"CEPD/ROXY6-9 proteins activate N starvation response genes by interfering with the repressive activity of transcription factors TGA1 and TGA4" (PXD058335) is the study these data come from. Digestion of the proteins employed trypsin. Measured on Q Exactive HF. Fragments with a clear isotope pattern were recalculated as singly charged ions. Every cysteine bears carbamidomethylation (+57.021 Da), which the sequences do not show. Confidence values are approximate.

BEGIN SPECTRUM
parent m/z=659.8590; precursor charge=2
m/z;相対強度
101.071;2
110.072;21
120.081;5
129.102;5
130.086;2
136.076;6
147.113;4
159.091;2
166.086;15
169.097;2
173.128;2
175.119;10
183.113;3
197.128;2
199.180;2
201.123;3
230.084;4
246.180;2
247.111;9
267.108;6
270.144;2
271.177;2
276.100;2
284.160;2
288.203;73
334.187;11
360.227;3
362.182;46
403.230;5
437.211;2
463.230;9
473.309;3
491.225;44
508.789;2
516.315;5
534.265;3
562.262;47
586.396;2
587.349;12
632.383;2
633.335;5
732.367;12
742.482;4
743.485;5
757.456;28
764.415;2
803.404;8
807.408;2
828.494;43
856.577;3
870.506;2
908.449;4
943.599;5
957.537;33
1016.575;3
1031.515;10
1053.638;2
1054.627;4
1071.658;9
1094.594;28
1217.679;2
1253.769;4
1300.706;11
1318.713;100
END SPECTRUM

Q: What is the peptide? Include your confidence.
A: (-17.03)-QIHEAVAAIDLR
Probability: 0.99

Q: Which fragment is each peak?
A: 175.119 is y1, 288.203 is y2, 403.230 is y3, 516.315 is y4, 587.349 is y5, 757.456 is y7, 828.494 is y8, 957.537 is y9, 1094.594 is y10, 362.182 is b3, 491.225 is b4, 562.262 is b5, 732.367 is b7, 803.404 is b8, 1031.515 is b10, 271.177 is y2-NH3, 197.128 is a2, 334.187 is a3, 463.230 is a4, 534.265 is a5, 1318.713 is prec, 267.108 is HE internal, 437.211 is HEAV internal, 101.071 is immonium Q, 110.072 is immonium H

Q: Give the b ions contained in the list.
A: b3, b4, b5, b7, b8 and b10.

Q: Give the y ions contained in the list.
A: y1, y2, y3, y4, y5, y7, y8, y9 and y10.

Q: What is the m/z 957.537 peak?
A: At m/z 957.537: y9, corresponding to the last 9 residues (EAVAAIDLR), charge 1+.